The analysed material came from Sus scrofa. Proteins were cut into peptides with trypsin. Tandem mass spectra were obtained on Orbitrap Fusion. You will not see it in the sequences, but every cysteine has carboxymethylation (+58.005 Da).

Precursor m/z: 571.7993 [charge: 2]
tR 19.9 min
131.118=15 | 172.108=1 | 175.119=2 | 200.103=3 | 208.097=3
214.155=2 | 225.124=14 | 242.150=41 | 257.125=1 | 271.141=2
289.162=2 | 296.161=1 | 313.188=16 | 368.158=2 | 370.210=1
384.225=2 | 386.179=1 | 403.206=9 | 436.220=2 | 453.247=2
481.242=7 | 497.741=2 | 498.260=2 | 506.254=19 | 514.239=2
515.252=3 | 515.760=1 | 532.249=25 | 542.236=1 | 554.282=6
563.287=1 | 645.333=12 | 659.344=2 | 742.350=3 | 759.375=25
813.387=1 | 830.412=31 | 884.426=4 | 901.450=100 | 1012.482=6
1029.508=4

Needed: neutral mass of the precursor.
Taking the proton mass 1.00728 off the m/z and then multiplying by 2 gives 1141.584 Da.

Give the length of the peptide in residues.
It has 10 residues.

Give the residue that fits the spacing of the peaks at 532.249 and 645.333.
A difference of 113.084 is observed; it matches leucine or isoleucine (L/I), residue mass 113.084.

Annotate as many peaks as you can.
172.108 internal QA-CO | 175.119 y1 | 200.103 internal QA | 214.155 a2 | 225.124 b2-NH3 | 242.150 b2 | 257.125 internal AAN | 271.141 internal QAA | 289.162 y2 | 296.161 b3-NH3 | 313.188 b3 | 370.210 internal AANI | 384.225 b4 | 386.179 y3-NH3 | 403.206 y3 | 481.242 b5-NH3 | 506.254 y9-H2O 2+ | 514.239 y4-H2O | 532.249 y4 | 563.287 precursor-NH3 2+ | 645.333 y5 | 742.350 y6-NH3 | 759.375 y6 | 813.387 y7-NH3 | 830.412 y7 | 884.426 y8-NH3 | 901.450 y8 | 1012.482 y9-NH3 | 1029.508 y9

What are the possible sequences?
IQAANIENNR (prob. 99%)